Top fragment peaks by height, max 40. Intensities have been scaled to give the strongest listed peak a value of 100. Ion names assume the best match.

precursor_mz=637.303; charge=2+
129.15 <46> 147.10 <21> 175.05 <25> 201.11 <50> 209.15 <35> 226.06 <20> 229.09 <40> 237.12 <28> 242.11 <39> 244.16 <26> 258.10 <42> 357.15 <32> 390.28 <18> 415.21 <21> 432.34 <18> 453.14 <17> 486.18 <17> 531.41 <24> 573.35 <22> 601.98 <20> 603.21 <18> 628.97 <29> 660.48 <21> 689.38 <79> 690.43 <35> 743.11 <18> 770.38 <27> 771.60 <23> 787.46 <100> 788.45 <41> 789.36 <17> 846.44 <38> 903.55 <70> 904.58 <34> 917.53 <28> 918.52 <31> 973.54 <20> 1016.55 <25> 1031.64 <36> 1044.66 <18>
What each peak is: -
Peptide call: no peptide assigned
Measured neutral mass: 1272.591 Da

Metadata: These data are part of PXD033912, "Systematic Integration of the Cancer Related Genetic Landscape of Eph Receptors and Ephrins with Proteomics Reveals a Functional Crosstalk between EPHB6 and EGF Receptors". The origin of the sample is Homo sapiens. Conditions of this sample: strain: HEK293 Flp-In T-REx; material: cells; extract: streptavidin pulldown (BioID). The instrument was Orbitrap Fusion. Fragment masses are of low resolution, good to about 0.5 m/z.